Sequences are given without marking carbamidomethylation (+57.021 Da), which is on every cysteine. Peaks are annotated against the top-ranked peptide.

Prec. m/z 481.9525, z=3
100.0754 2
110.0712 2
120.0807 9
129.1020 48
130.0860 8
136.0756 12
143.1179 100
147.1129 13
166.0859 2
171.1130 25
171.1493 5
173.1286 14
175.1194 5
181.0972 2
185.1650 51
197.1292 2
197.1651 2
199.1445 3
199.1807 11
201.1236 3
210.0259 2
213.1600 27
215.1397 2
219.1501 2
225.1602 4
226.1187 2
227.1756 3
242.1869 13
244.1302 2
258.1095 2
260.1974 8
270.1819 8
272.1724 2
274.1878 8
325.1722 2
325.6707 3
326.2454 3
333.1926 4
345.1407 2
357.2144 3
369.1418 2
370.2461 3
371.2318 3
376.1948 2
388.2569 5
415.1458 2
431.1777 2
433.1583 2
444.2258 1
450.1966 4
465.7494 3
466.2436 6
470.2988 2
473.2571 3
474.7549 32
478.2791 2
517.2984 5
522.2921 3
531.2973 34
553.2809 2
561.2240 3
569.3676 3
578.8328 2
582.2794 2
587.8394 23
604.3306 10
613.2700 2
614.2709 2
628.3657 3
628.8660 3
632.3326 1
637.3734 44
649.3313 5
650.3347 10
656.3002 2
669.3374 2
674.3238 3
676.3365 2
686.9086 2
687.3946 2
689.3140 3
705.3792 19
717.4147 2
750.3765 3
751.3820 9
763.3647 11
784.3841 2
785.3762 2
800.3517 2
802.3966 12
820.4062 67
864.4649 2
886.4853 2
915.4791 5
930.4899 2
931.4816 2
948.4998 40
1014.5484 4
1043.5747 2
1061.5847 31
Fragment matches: y1 +K 147.11; y2 +L 260.20; y3 +Q 388.26; y4 +E 517.30; y5 +S 604.33; y6 +T 705.38; y7 +D 820.41; y8 +K 948.50; y8^2+ 474.75; y9 +L 1061.58; y9^2+ 531.30; y10^2+ +I 587.84; y11^2+ +V 637.37; y12^2+ +V 686.91; b2 +AV 171.11; b3 +V 270.18; y1-H2O 129.10; y1-NH3 130.09; y3-H2O 370.25; y3-NH3 371.23; y7-H2O 802.40; y8-H2O 930.49; y8-NH3 931.48; y8-H2O^2+ 465.75; y8-NH3^2+ 466.24; y9-H2O 1043.57; y9-H2O^2+ 522.29; y10-H2O^2+ 578.83; y11-H2O^2+ 628.37; y11-NH3^2+ 628.87; a2 143.12; a3 242.19; int. VV-CO 171.15; int. VI-CO 185.17; int. VV 199.14; int. IL-CO 199.18; int. VI 213.16; int. IL 227.18; int. KD 244.13; int. EQ 258.11; int. VIL 326.25; int. SEQ 345.14; int. LKD 357.21; int. DTSE 433.16; int. ILKD 470.30
Top candidate: AVVILKDTSEQLK [99%]
PTMs: none; Chemical formula: C64H114N16O21; Monoisotopic mass: 1442.8344 Da; Cleavages seen: 12 of 12; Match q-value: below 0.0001; Neutral mass: 1442.836 Da; Residues the ladder does not order: none

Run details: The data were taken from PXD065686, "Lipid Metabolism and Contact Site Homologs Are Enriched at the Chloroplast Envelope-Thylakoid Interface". Sample origin: Lathyrus oleraceus. The sample: material: chloroplast membrane fraction; extract: sucrose gradient membrane fraction, in-gel tryptic digest. Protease for the digest: trypsin. MS instrument: Orbitrap Eclipse.